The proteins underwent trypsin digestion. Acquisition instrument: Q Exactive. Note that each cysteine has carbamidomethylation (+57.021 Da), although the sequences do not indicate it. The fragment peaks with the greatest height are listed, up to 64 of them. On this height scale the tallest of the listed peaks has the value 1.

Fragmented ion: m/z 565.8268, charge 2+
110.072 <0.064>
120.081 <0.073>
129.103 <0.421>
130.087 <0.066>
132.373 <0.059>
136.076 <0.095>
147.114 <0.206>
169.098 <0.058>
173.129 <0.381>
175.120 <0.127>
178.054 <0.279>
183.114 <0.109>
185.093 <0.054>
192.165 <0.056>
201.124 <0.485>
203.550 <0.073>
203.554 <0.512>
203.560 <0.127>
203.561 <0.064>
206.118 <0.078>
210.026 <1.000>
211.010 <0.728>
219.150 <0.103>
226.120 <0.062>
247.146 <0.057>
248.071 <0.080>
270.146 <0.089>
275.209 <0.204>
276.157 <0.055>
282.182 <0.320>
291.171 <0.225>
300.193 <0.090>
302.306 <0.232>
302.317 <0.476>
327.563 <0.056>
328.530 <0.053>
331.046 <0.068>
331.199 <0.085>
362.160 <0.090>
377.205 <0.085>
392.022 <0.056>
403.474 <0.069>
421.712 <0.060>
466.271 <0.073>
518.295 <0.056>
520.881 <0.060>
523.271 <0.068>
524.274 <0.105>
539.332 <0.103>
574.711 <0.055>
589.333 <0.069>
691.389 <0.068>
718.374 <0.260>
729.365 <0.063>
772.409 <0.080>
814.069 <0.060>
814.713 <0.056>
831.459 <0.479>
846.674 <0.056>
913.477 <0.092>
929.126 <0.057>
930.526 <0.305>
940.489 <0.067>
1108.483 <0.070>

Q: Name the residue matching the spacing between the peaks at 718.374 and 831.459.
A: Gap: 113.085 | Match: leucine or isoleucine (L/I) | Residue mass: 113.084

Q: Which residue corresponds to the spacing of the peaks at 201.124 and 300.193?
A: Observed 99.069, residue mass 99.068, matched to valine (V).

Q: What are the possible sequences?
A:
1. VTVLEAQDKK - 0.99

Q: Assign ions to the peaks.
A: 201.124 (b2) | 831.459 (y7) | 129.103 (y1-H2O) | 173.129 (a2) | 282.182 (b3-H2O) | 930.526 (y8) | 718.374 (y6) | 147.114 (y1) | 275.209 (y2) | 183.114 (b2-H2O) | 300.193 (b3) | 589.333 (y5) | 130.087 (y1-NH3) | 518.295 (y4)

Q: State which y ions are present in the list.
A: y1, y2, y4, y5, y6, y7 and y8.

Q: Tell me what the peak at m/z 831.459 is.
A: m/z 831.459 represents y7, namely the last 7 residues (LEAQDKK), charge 1+.

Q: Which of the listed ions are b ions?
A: b2 and b3.